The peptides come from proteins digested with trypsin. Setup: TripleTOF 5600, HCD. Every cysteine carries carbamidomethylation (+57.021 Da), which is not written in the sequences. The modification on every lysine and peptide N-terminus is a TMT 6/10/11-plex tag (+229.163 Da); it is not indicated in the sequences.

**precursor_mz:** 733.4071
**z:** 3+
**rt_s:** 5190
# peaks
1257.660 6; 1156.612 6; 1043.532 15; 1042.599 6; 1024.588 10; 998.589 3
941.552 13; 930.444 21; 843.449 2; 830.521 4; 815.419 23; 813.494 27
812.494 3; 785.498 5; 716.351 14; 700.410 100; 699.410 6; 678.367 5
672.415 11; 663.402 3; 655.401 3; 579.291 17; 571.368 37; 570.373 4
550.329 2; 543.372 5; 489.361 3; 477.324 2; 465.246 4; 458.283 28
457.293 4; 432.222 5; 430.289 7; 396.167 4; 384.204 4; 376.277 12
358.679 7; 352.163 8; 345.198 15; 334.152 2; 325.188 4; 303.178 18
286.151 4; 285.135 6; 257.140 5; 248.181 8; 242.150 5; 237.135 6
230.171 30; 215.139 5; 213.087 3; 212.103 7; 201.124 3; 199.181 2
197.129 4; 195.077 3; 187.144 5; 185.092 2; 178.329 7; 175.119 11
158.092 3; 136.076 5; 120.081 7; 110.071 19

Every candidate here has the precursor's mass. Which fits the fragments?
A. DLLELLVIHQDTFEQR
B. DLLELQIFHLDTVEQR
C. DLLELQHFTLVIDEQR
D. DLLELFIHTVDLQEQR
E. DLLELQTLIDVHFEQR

The answer is DLLELQTLIDVHFEQR, option E. b and y ions with a match: 9 for A, 10 for B, 10 for C, 8 for D and 18 for E.

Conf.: 99%
Labelled peaks: y1 +R at 175.119; y2 +Q at 303.178; y3 +E at 432.222; y4 +F at 579.291; y5 +H at 716.351; y5^2 at 358.679; y6 +V at 815.419; y7 +D at 930.444; y8 +I at 1043.532; y9 +L at 1156.612; y10 +T at 1257.660; b1 +D at 345.198; b2 +L at 458.283; b3 +L at 571.368; b4 +E at 700.410; b5 +L at 813.494; b6 +Q at 941.552; b7 +T at 1042.599; y1-17 at 158.092; y2-17 at 286.151; b7-18 at 1024.588; a2 at 430.289; a3 at 543.372; a4 at 672.415; a5 at 785.498; internal-TL-28 at 187.144; internal-TL-18 at 197.129; internal-TL at 215.139; internal-VH at 237.135; internal-LQ at 242.150; internal-HF-28 at 257.140; internal-HF at 285.135; internal-DVH at 352.163; internal-VHF at 384.204; internal-IDVH at 465.246; immonium H at 110.071; immonium F at 120.081; tag ion at 230.171